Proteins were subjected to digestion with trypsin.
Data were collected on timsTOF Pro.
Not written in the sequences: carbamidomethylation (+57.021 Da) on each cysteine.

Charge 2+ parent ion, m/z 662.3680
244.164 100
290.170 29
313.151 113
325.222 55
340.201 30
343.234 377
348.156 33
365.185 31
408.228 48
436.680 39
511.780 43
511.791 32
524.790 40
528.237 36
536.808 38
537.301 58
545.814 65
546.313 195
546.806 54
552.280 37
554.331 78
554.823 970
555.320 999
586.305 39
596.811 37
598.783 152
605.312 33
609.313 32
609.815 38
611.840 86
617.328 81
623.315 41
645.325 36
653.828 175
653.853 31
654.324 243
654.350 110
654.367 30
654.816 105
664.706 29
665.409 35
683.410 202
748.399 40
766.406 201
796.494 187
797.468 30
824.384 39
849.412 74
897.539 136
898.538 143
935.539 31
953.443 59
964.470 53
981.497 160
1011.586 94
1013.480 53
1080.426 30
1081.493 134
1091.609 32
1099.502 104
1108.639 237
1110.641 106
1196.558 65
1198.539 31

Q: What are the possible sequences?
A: TNPNTIKPDPVK
Chance of being right: 0.99

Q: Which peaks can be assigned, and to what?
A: 343.234 (y3) | 555.320 (y5) | 683.410 (y6) | 796.494 (y7) | 897.539 (y8) | 1011.586 (y9) | 1108.639 (y10) | 554.823 (y10(2+)) | 611.840 (y11(2+)) | 313.151 (b3) | 528.237 (b5) | 981.497 (b9) | 325.222 (y3-18) | 537.301 (y5-18) | 1091.609 (y10-17) | 545.814 (y10-18(2+)) | 546.313 (y10-17(2+)) | 623.315 (b6-18) | 964.470 (b9-17) | 653.853 (precursor-17(2+)) | 554.331 (int PNTIK) | 898.538 (y8 13C)

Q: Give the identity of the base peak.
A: Peak at m/z 555.320, assigned y5: the last 5 residues (PDPVK), charge 1+.

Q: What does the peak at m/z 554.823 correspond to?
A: m/z 554.823 is identified as y10(2+), representing the last 10 residues (PNTIKPDPVK), charge 2+.